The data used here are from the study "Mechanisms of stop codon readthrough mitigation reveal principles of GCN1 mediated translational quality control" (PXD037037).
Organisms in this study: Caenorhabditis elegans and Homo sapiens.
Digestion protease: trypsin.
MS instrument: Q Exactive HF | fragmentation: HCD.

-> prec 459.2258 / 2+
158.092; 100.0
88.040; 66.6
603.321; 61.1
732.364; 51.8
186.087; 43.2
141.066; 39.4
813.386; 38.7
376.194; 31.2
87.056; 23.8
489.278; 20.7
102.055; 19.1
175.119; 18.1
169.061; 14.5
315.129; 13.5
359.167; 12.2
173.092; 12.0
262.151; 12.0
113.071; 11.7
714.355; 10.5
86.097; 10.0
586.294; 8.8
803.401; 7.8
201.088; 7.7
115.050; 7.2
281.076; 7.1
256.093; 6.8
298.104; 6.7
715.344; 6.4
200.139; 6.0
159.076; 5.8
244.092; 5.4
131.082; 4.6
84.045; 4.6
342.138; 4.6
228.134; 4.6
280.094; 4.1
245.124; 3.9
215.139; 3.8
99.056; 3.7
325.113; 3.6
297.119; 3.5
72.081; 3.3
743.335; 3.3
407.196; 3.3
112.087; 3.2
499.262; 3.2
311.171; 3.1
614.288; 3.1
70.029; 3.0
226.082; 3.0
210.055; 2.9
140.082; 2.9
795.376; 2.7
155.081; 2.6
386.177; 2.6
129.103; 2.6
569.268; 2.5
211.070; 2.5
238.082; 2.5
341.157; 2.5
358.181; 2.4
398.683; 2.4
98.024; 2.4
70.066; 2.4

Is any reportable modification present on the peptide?
Negative.

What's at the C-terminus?
Arginine [R].

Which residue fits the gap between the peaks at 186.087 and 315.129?
Between the peaks lies a gap of 129.042, matching glutamate (E), for which the residue mass is 129.043.

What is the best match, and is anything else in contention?
* NAENINSR - 99%

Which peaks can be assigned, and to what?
{"175.12": "y1", "262.15": "y2", "376.19": "y3", "489.28": "y4", "603.32": "y5", "732.36": "y6", "803.40": "y7", "186.09": "b2", "315.13": "b3", "743.34": "b7", "245.12": "y2-NH3", "358.18": "y3-H2O", "359.17": "y3-NH3", "586.29": "y5-NH3", "714.36": "y6-H2O", "715.34": "y6-NH3", "169.06": "b2-NH3", "297.12": "b3-H2O", "298.10": "b3-NH3", "87.06": "a1", "158.09": "a2", "173.09": "int(AE-CO)", "200.14": "int(NI-CO)", "201.09": "int(AE)", "226.08": "int(EN-H2O)", "228.13": "int(NI)", "244.09": "int(EN)", "84.05": "immonium E-H2O", "86.10": "immonium L/I", "102.06": "immonium E", "112.09": "immonium R-NH3"}

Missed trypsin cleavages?
No missed sites.

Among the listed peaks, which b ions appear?
b2, b3 and b7.